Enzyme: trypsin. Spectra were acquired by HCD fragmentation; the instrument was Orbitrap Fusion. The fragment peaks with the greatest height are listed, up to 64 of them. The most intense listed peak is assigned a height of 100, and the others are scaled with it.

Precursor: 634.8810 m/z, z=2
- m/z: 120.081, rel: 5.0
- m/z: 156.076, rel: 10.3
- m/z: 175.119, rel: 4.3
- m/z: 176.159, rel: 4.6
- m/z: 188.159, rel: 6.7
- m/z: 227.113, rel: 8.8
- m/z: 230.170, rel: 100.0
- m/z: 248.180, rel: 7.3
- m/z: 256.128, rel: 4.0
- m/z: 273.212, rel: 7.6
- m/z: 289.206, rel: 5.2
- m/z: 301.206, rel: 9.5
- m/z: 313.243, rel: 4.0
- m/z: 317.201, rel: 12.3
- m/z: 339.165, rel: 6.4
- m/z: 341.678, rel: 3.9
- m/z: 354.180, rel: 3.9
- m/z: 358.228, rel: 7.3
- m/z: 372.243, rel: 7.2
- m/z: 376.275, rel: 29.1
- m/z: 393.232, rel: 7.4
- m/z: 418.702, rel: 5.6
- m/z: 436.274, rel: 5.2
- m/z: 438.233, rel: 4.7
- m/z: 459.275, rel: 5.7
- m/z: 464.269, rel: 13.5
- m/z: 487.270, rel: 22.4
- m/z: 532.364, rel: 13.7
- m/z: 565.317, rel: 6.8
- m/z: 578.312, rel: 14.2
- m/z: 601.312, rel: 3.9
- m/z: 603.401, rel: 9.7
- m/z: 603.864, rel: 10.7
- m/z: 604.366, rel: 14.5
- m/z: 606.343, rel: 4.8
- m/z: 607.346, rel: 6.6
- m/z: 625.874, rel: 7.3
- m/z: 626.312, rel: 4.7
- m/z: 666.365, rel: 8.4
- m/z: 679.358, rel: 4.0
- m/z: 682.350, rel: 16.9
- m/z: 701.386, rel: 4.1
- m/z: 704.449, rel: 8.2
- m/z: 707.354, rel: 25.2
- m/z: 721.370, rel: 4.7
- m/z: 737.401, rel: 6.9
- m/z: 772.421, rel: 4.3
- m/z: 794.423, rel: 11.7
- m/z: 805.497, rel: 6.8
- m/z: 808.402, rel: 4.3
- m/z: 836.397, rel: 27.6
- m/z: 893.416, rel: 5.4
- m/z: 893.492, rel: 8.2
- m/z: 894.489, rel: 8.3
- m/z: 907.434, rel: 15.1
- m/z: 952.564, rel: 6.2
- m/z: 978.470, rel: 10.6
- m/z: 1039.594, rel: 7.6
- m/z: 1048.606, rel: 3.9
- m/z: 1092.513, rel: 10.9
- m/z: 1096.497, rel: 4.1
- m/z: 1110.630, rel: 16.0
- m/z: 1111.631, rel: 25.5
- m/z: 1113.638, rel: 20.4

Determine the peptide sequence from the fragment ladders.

Precursor (2+) at m/z 634.8810: neutral mass 1267.747 Da.

We read the y series from the C-terminus, starting from water plus a proton (19.018):
y1 376.275: +357.257 = K(+229.16)
y ion 532.364: +156.089 = a gap that fits R, or G + V (order open)
y ion 603.401: +71.037 = A
y ion 704.449: +101.048 = T
y ion 805.497: +101.048 = T
y ion 952.564: +147.067 = F
Subtracting the last y ion from MH+: 316.19 = S with the terminal +229.16

Series: b; read from: N-terminus; start: a proton (1.007):
b1 317.201: +316.194 = S with the terminal +229.16
b2 464.269: +147.068 = F
b3 565.317: +101.048 = T
b4 666.365: +101.048 = T
b5 737.401: +71.036 = A
b6 794.423: +57.022 = G
b7 893.492: +99.069 = V
Taking water and the last b ion from MH+ leaves 357.25 = K(+229.16)

So the match is [TMT6plex]-SFTTAGVK[TMT6plex], and its mass works out to 1267.754 Da.

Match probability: 99%
Peaks accounted for: Imm-F at 120.081, whole tag at 230.170, a1+ at 289.206, b1+ at 317.201, y1+ at 376.275, a2+ at 436.274, b2+ at 464.269, y3+ at 532.364, b3+ at 565.317, y4+ at 603.401, precursor-H2O++ at 625.874, b4+ at 666.365, y5+ at 704.449, b5+ at 737.401, b6+ at 794.423, y6+ at 805.497, b7+ at 893.492, b7+ M+1 at 894.489, y7+ at 952.564